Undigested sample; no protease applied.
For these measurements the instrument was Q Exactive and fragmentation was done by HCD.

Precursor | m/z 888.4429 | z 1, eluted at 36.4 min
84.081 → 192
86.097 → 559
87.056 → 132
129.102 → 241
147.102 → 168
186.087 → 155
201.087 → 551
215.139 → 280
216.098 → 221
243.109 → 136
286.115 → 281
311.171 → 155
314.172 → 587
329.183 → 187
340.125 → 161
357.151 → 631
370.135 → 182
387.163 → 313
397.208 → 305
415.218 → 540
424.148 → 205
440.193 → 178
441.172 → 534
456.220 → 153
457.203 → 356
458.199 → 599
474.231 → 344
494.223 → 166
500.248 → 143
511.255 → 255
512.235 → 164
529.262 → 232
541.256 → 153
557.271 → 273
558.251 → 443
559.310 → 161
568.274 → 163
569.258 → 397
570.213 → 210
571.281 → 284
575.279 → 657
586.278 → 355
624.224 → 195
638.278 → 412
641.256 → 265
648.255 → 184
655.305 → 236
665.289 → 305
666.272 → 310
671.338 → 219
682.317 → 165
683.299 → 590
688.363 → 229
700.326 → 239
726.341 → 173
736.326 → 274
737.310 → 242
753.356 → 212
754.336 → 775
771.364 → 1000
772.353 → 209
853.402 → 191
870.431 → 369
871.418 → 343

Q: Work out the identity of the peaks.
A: immonium L/I (86.097); immonium N (87.056); internal NA (186.087); b2+ (201.087); internal IT (215.139); internal TN (216.098); internal GNA (243.109); internal NGN (286.115); internal ITN-H2O (311.171); b3+ (314.172); internal ITN (329.183); internal NGNA (357.151); internal TNGN (387.163); b4-H2O+ (397.208); b4+ (415.218); y5-NH3+ (457.203); y5+ (474.231); b5-H2O+ (511.255); b5-NH3+ (512.235); b5+ (529.262); y6-H2O+ (557.271); y6-NH3+ (558.251); b6-H2O+ (568.274); b6-NH3+ (569.258); y6+ (575.279); b6+ (586.278); y7-NH3+ (671.338); b7-H2O+ (682.317); b7-NH3+ (683.299); y7+ (688.363); b7+ (700.326); b8-H2O+ (753.356); b8-NH3+ (754.336); b8+ (771.364); p-H2O+ (870.431); p-NH3+ (871.418)

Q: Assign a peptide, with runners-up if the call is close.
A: AEITNGNAV
How sure: 99%

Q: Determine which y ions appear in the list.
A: y5, y6 and y7.

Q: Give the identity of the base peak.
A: The peak at m/z 771.364 is the ion b8+, which here means the first 8 residues (AEITNGNA), charge 1+.